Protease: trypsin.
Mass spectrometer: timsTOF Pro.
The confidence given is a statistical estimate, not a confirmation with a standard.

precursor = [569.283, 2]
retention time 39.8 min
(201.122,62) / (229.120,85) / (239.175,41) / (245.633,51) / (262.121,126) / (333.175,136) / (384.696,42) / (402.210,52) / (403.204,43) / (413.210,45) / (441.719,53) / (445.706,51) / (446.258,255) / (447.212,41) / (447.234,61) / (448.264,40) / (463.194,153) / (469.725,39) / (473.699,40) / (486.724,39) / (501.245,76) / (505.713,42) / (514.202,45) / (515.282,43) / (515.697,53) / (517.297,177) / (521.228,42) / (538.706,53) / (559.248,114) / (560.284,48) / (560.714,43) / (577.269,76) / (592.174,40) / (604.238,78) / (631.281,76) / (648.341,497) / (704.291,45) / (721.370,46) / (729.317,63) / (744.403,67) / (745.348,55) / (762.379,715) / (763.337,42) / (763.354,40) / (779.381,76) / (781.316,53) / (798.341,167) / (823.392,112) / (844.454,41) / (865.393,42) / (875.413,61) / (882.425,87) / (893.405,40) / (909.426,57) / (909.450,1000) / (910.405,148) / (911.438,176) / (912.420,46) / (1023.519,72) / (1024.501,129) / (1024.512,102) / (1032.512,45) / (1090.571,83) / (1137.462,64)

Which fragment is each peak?
y3 at 333.175 | y4 at 446.258 | y5 at 517.297 | y6 at 648.341 | y7 at 762.379 | y8 at 909.450 | b2 at 229.120 | y7-NH3 at 745.348 | b5-NH3 at 604.238 | a2 at 201.122 | precursor-H2O++ at 560.284 | internal FN at 262.121

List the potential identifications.
- DIFNMALADK: 99%

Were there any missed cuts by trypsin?
No site was missed.

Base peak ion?
m/z 909.450, ion y8, the last 8 residues (FNMALADK), charge 1+.